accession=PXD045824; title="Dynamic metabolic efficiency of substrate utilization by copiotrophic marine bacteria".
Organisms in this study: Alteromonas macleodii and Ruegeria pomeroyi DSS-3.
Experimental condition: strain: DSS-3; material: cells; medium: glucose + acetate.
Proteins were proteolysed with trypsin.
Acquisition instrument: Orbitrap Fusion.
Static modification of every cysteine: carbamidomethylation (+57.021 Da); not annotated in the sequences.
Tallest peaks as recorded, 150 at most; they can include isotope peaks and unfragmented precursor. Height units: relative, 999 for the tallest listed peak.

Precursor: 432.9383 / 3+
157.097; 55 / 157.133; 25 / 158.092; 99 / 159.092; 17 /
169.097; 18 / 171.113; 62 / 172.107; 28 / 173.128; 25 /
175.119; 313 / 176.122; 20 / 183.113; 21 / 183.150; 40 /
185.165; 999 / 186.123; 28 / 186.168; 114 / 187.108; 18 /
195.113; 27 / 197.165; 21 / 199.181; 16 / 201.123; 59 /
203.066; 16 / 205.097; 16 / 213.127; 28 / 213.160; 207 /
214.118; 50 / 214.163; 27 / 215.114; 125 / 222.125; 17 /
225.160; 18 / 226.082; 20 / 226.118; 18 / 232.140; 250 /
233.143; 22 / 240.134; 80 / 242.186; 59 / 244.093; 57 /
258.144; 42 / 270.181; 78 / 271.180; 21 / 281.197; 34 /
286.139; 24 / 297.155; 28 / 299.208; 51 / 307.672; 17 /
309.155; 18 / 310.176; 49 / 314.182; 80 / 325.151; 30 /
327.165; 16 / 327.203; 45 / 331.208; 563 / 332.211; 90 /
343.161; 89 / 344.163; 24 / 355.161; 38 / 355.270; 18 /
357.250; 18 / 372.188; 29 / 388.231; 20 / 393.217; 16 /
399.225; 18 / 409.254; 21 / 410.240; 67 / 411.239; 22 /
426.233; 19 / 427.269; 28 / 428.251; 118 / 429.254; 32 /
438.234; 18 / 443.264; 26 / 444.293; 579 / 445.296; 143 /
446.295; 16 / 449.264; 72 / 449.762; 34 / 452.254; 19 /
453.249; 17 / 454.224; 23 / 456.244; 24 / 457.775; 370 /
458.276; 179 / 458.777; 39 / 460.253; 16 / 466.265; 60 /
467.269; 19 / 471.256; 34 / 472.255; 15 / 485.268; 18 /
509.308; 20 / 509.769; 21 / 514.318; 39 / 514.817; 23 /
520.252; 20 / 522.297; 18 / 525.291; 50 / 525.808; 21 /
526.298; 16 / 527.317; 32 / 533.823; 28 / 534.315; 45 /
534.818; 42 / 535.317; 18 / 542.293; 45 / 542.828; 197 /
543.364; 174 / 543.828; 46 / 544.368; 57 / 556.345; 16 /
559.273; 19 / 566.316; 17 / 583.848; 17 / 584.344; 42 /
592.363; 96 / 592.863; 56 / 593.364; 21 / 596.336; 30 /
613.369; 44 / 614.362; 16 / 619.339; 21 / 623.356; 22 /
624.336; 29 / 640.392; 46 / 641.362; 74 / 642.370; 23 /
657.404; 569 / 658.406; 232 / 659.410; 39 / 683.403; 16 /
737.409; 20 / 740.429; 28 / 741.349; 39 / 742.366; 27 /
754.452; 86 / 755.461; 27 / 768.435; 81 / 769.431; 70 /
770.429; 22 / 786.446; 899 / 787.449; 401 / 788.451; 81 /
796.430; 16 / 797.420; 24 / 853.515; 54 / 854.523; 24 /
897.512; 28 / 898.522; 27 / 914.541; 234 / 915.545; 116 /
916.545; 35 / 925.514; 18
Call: LVGLKENVIVGR (confidence 0.99)
Modifications: none
Elemental formula: C58H105N17O16
Precursor mass error: +0.4 ppm
Matched intensity: 81%
Backbone bonds with an ion: 11 of 11
Protein: DNA-directed RNA polymerase subunit beta' (rpoC, Q5LMQ6)
Position in protein: 1339-1350
Organism: Ruegeria pomeroyi
Peak assignments:
ion	m/z
int VG	157.097
y1-NH3	158.092
int GL	171.113
y1	175.119
y1 iso1	176.122
a2	185.165
int NV-CO	186.123
a2 iso1	186.168
b2	213.160
int NV	214.118
b2 iso1	214.163
y2-NH3	215.114
int EN-H2O	226.082
y2	232.140
y2 iso1	233.143
int KE-H2O	240.134
a3	242.186
int EN	244.093
int KE	258.144
b3	270.181
int GLK	299.208
y3-NH3	314.182
int ENV-H2O	325.151
int NVI	327.203
y3	331.208
y3 iso1	332.211
int ENV	343.161
int ENV iso1	344.163
int KEN	372.188
int GLKE	428.251
int GLKE iso1	429.254
y4	444.293
y4 iso1	445.296
y8-NH3++	449.264
y8-NH3++ iso1	449.762
int ENVI	456.244
y8++	457.775
y8++ iso1	458.276
y8++ iso2	458.777
int KENV	471.256
int KENV iso1	472.255
y9++	514.318
y9++ iso1	514.817
y10-H2O++	533.823
y10-NH3++	534.315
y10-NH3++ iso1	534.818
y10-NH3++ iso2	535.317
y10++	542.828
y5	543.364
y5 iso1	544.368
y11-NH3++	583.848
y11++	592.363
y11++ iso1	592.863
y11++ iso2	593.364
y6	657.404
y6 iso1	658.406
y6 iso2	659.410
b7	754.452
b7 iso1	755.461
y7-H2O	768.435
y7	786.446
y7 iso1	787.449
y7 iso2	788.451
b8	853.515
b8 iso1	854.523
y8-NH3	897.512
y8-NH3 iso1	898.522
y8	914.541
y8 iso1	915.545
y8 iso2	916.545